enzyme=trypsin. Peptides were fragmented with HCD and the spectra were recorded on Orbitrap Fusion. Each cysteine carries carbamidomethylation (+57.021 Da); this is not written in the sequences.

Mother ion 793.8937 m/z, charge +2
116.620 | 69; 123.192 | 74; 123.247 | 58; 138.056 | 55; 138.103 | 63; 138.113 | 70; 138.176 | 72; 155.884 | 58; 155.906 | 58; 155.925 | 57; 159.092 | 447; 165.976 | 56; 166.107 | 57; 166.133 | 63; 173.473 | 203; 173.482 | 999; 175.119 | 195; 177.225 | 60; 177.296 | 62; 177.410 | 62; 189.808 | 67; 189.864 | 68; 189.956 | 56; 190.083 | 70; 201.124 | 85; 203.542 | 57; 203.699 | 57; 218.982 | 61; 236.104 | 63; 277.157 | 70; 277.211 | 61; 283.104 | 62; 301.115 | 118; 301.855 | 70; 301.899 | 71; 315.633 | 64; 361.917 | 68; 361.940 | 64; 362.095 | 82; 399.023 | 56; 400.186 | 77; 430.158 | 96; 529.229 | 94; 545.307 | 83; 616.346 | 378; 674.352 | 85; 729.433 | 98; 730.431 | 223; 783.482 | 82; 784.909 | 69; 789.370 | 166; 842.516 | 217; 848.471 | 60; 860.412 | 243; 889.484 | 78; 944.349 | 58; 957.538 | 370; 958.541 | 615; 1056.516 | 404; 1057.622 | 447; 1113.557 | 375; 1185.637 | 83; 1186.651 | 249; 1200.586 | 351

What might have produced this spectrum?
VTWSGPVADALDAER [99%]

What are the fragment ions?
imm W (159.09), y_1+ (175.12), b_2+ (201.12), y_6+ (674.35), y_7+ (789.37), y_8+ (860.41), y_11+ (1113.56), y_12+ (1200.59)

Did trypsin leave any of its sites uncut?
The peptide contains none.

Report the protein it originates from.
Cation ABC transporter, ATP-binding protein, putative (DVU_0103, Q72FW0), residues 277 to 291.